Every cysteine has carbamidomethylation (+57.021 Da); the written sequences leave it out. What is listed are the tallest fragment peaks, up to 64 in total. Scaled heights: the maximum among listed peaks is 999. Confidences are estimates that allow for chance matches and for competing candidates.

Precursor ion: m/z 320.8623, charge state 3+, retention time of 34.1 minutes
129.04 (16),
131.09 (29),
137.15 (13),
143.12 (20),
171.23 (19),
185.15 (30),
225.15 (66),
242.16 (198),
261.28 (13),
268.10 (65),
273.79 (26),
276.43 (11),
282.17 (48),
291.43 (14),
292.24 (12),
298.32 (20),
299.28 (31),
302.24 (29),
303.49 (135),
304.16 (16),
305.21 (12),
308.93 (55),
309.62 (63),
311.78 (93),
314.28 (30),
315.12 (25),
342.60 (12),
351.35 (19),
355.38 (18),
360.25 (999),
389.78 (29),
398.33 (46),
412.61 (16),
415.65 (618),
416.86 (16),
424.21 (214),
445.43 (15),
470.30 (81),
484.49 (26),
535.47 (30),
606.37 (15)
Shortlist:
#1 LQLAHVGSK[Label:13C(6)15N(2)]	0.99
Modified residues: a heavy SILAC label on K9
Formula: C36[13C]6H73N11[15N]2O12
Backbone bonds with an ion: 5 of 8
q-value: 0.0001
Protein's organism: Staphylococcus aureus
Order not fixed by the main ion series: Q2-L3, G7-K9
What each peak is: 299.28 [y3], 398.33 [y4], 535.47 [y5], 303.49 [y6++], 424.21 [y8++], 242.16 [y2 or b2], 360.25 [y7++ or b7++]

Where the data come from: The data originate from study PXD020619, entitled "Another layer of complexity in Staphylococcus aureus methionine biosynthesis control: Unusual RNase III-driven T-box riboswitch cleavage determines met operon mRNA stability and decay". The analysed material came from Staphylococcus aureus subsp. aureus str. Newman. Digestion protease: trypsin. Fragmentation method: CID. Expect fragment mass errors of up to 0.5 m/z.